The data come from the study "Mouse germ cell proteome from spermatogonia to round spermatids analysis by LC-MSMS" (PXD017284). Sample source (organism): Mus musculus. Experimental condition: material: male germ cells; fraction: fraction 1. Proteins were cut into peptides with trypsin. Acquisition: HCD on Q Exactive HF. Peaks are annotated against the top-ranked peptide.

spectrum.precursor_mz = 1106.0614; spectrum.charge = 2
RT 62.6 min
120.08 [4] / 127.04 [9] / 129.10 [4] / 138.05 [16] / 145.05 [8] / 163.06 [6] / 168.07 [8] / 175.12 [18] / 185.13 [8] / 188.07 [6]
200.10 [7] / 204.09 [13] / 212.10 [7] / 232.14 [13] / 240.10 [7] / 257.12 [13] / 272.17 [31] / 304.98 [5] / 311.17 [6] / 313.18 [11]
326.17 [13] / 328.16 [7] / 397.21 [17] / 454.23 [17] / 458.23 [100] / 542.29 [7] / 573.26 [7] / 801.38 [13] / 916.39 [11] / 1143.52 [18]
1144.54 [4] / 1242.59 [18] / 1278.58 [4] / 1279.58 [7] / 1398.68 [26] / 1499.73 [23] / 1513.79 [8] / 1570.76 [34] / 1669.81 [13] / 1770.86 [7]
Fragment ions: 175.12 -> y1 +R | 232.14 -> y2 +G | 458.23 -> y4 +PE | 573.26 -> y5 +D | 801.38 -> y7 +EV | 916.39 -> y8 +D | 1143.52 -> y10 +NI | 1242.59 -> y11 +V | 1398.68 -> y13 +GV | 1499.73 -> y14 +T | 1570.76 -> y15 +A | 1669.81 -> y16 +V | 1770.86 -> y17 +T | 185.13 -> b2 +LA | 313.18 -> b3 +Q | 542.29 -> b5 +QT | 200.10 -> int. AQ | 257.12 -> int. QQ | 328.16 -> int. AQQ
Peptide call: LAQQTVATGVVNIDEVDPEGR [confident, 99%]
Calculated monoisotopic mass: 2210.1179 Da
Backbone bonds with an ion: 15 of 20
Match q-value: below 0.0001
Order taken from the database: L1-A2, G9-V10, N12-I13, E15-V16, P18-E19